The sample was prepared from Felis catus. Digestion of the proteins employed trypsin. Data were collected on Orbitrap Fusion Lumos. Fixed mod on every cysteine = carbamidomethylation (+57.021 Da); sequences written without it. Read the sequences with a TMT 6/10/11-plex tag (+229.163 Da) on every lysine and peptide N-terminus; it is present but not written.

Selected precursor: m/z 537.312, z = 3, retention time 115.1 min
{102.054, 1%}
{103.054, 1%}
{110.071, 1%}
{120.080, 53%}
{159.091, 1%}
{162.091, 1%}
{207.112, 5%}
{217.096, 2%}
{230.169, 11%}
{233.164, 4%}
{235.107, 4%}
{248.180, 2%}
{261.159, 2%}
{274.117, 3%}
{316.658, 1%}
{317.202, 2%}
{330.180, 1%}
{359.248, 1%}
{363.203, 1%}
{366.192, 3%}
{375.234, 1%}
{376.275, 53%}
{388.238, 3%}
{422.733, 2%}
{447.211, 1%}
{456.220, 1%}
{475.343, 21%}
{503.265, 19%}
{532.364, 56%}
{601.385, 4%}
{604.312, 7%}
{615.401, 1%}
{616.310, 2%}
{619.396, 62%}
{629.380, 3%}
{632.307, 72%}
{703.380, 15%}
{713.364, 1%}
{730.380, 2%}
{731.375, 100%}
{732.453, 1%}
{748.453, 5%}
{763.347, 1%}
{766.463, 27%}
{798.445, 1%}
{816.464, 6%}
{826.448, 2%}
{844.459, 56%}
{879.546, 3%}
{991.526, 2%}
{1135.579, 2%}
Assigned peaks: y1 +K 376.275, y2 +V 475.343, y3 +G 532.364, y4 +S 619.396, y5 +F 766.463, y6 +L 879.546, b1 +S 317.202, b2 +A 388.238, b3 +D 503.265, b4 +E 632.307, b5 +V 731.375, b6 +L 844.459, b7 +F 991.526, b9 +SG 1135.579, y1-NH3 359.248, y4-H2O 601.385, y5-H2O 748.453, b5-H2O 713.364, b6-H2O 826.448, a4 604.312, a5 703.380, a6 816.464, internal FS-CO 207.112, internal FS-H2O 217.096, internal LF-CO 233.164, internal FS 235.107, internal LF 261.159, immonium E 102.054, immonium F 120.080, intact tag 230.169
Matches:
  SADEVLFSGVK 99%
Modified residues: only the fixed ones
Elemental formula: C67[13C]8H122N14[15N]2O22
Monoisotopic mass: 1608.9129 Da
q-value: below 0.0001
Organism: Felis catus
Precursor neutral mass: 1608.914 Da